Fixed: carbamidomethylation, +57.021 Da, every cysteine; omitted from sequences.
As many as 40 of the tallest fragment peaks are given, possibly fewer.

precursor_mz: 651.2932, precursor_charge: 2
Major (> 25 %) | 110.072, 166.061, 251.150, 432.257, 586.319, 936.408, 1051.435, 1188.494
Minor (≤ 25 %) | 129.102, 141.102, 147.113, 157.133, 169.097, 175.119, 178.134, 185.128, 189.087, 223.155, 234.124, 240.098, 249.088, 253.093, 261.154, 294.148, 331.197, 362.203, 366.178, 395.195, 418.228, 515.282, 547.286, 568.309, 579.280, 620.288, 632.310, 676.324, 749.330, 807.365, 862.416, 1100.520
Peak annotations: 1051.435 y9, 251.150 b2, 110.072 immonium H, 1188.494 y10, 432.257 y4, 936.408 y8, 223.155 a2, 253.093 internal HD, 807.365 y7, 175.119 y1, 366.178 b3, 676.324 y6, 547.286 y5
Matches:
- LHDEMEDVASR - almost certain, 99%
Chemical formula: C52H84N16O21S; Theoretical neutral mass: 1300.5718 Da; Bond coverage: 8 of 10; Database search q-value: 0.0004; Stretches of unproven order: V8-S10

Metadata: Organisms in this study: Spodoptera frugiperda and Trichoplusia ni. Sample conditions: strain: Sf21; material: cells; extract: tryptic peptides, high pH reversed-phase prefractionated; method: MaxQuant Andromeda peak list, HCD FTMS. Protease: trypsin. Fragment peaks have been charge-reduced to 1+ wherever their charge could be determined.